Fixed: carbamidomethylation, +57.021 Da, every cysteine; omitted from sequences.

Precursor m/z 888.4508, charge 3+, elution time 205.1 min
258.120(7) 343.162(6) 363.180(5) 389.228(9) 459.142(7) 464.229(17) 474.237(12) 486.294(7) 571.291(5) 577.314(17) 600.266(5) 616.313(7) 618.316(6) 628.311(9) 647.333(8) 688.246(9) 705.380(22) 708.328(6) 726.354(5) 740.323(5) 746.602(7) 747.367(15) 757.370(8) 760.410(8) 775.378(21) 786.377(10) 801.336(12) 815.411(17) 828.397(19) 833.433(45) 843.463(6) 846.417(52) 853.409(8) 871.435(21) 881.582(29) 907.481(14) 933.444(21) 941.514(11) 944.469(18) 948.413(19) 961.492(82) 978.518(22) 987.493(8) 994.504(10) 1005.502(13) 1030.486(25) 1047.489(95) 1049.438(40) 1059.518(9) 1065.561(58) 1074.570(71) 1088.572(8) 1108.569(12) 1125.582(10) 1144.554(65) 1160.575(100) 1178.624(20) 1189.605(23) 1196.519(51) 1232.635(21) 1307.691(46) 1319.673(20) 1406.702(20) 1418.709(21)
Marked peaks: 363.180 y3, 464.229 y4, 577.314 y5, 705.380 y6, 833.433 y7, 961.492 y8, 1074.570 y9, 1232.635 y11, 1319.673 y12, 1406.702 y13, 760.410 y14++, 474.237 b5, 571.291 b6, 628.311 b7, 775.378 b8, 846.417 b9, 1030.486 b11, 1144.554 b13, 815.411 y7-H2O, 944.469 y8-NH3, 757.370 b8-H2O, 828.397 b9-H2O
ID: PAFASPGFAPSGGLSSSALQQQLTMGR [0.99]
Chemical formula: C116H183N33O37S
Calculated mass: 2662.3173 Da
Intensity explained: 42%
Backbone bonds with an ion: 17 of 26
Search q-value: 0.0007
Protein match: Corepressor complex CRC230 (BN1205_106750, A0A0F7V117)
Protein's organism: Toxoplasma gondii
Observed mass: 2662.331 Da
Order not shown by the fragments: P1-S5, P10-S11, S17-A18, M25-R27

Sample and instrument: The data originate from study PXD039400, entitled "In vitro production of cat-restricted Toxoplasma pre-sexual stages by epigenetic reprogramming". Species in the dataset: Homo sapiens and Toxoplasma gondii RH. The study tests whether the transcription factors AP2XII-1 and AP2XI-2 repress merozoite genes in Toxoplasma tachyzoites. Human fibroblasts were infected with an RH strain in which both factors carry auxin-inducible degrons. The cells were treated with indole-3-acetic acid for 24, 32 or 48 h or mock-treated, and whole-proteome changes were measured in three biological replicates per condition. Experimental condition: strain: RH AP2XII-1 mAID / AP2XI-2 mAID; material: infected human foreskin fibroblast cells; genotype: AP2XII-1 and AP2XI-2 conditional double knockdown (auxin-inducible degron); treatment: indole-3-acetic acid (AP2 depletion); time: 48 h; medium: DMEM with 10% fetal bovine serum. Digestion: trypsin. What were the spectra measured on? Q Exactive HF.